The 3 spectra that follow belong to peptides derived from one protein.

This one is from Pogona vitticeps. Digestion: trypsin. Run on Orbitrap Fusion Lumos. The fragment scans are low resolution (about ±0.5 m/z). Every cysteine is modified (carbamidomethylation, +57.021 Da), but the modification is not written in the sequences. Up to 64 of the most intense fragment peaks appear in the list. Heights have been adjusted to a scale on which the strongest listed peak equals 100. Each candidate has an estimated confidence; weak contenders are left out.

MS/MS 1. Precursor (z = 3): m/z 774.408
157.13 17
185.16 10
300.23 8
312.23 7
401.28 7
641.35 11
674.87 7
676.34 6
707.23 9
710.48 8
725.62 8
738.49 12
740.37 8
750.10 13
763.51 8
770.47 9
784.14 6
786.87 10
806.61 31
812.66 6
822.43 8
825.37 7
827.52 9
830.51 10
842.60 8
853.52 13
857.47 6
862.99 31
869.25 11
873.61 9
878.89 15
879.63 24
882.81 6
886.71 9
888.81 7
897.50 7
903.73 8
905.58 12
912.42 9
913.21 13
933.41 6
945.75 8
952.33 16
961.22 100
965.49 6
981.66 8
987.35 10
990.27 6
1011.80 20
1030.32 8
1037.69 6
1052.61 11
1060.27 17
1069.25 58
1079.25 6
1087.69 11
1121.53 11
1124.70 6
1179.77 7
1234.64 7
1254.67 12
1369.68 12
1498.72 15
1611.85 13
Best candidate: AIDTPVIIEDSDAKDNIAKHR - very high
Peak labels:
- 961.22: y17^2+
- 1069.25: y19^2+
- 806.61: y14^2+
- 862.99: y15^2+
- 1011.80: y18^2+
- 1060.27: y19-H2O^2+
- 157.13: a2 or y1-H2O
- 1498.72: y13
- 1611.85: y14
- 853.52: y7
- 750.10: y13^2+
- 738.49: y6
- 1369.68: y12
- 1254.67: y11
- 1052.61: y9
- 641.35: y17^3+
- 185.16: b2
- 912.42: y16^2+
- 300.23: b3
- 903.73: y16-H2O^2+
- 981.66: y8
- 710.48: b7
- 401.28: b4
- 312.23: y2
- 674.87: y18^3+
- 676.34: y12-H2O^2+

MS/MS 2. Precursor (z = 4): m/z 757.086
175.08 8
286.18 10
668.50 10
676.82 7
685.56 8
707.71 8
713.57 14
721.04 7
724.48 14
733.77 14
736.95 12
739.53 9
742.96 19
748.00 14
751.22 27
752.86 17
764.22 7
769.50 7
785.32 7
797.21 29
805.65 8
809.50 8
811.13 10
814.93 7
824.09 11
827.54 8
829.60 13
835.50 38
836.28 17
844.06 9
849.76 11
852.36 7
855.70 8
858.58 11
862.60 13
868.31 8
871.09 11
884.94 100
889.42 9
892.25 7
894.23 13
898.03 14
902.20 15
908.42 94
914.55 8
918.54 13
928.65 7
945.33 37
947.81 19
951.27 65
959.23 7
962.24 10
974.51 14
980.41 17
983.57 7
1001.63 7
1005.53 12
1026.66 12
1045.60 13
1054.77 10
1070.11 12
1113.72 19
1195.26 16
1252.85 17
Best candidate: SSEAFDYSSEKATRSSESASYSYEATGK - very high
Peak labels:
- 908.42: y25^3+
- 951.27: y26^3+
- 835.50: y23^3+
- 945.33: y26-H2O^3+
- 797.21: y22^3+
- 742.96: y21^3+
- 1113.72: y21^2+
- 980.41: y27^3+
- 752.86: parent-H2O^4+
- 1252.85: y23^2+
- 1195.26: y22^2+
- 733.77: y14^2+
- 974.51: b9
- 898.03: y17^2+
- 862.60: y16^2+
- 1045.60: b20-H2O^2+
- 918.54: y8
- 1026.66: y19^2+
- 1070.11: y20^2+
- 1005.53: y9
- 858.58: b16-H2O^2+
- 824.09: b15^2+
- 286.18: b3-H2O
- 962.24: y18^2+
- 1054.77: b20^2+
- 175.08: b2
- 814.93: b15-H2O^2+

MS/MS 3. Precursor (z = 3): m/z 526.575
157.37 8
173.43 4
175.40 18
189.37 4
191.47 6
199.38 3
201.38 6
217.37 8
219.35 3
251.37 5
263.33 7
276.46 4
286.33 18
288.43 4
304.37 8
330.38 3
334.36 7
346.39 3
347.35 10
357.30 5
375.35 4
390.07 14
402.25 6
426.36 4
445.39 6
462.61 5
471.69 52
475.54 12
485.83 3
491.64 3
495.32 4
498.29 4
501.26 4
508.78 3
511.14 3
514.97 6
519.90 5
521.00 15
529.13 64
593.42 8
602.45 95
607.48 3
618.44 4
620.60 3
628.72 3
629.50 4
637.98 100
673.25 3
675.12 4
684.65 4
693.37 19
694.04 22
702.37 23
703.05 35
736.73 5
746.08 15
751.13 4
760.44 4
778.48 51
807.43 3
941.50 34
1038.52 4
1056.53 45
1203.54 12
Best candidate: SSEAFDYSSEKATR - very high
Peak labels:
- 637.98: y11^2+
- 602.45: y10^2+
- 529.13: y9^2+
- 471.69: y8^2+
- 778.48: y7
- 1056.53: y9
- 941.50: y8
- 702.37: y12^2+ or b13^2+
- 693.37: b13-H2O^2+ or y12-H2O^2+
- 175.40: y1 or b2
- 286.33: b3-H2O
- 746.08: y13^2+
- 521.00: parent-H2O^3+
- 390.07: y7^2+
- 1203.54: y10
- 475.54: y4
- 347.35: y3
- 157.37: y1-H2O or b2-H2O
- 304.37: b3
- 357.30: b4-H2O
- 375.35: b4
- 346.39: y6^2+
- 330.38: y3-NH3

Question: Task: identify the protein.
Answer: Microtubule-associated protein 1B (MAP1B, A0A6J0TBL4).